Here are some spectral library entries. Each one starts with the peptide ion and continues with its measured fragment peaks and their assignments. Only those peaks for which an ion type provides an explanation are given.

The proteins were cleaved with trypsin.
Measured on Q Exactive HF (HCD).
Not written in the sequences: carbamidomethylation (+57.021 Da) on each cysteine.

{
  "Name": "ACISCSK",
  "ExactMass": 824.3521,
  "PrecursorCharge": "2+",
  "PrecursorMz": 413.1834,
  "moz": [129.103,130.087,133.043,147.113,173.129,201.124,204.080,216.135,220.076,232.075,234.145,246.128,248.070,274.122,335.103,343.142,361.154,368.661,369.153,376.167,377.665,394.176,463.197,481.208,576.281,594.292,754.326],
  "height": [30,16,27,23,3,4,37,6,7,52,37,35,12,7,3,10,4,10,5,3,12,26,5,100,7,73,13],
  "assignment": ["y1-H2O","y1-NH3","imm(C(cam))","y1","int. IS-CO","int. IS","a2","y2-H2O","int. SC-CO","b2","y2","int. CI-CO","int. SC","int. CI","int. SCS","int. CIS-H2O","int. CIS","y6-H2O^2+","y6-NH3^2+","y3-H2O","y6^2+","y3","y4-H2O","y4","y5-H2O","y5","y6"]
}
Probability correct: 0.99

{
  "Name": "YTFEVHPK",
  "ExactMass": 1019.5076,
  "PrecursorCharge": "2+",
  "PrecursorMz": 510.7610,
  "moz": [110.072,120.081,129.102,130.087,136.076,147.113,221.129,226.155,235.119,237.123,244.166,247.108,249.124,265.119,277.118,363.214,366.178,378.165,378.704,381.223,394.176,480.293,513.244,609.335,756.405,857.456],
  "height": [31,19,11,3,100,9,8,5,4,34,25,5,6,13,4,3,6,2,4,9,5,5,11,8,26,9],
  "assignment": ["imm(H)","imm(F)","y1-H2O","y1-NH3","imm(Y)","y1","int. TF-CO","y2-H2O","int. HP","a2","y2","b2-H2O","int. TF","b2","int. FE","y3-H2O","int. EVH","int. TFE","y6^2+","y3","b3-H2O","y4","int. FEVH","y5","y6","y7"]
}
Probability correct: 0.99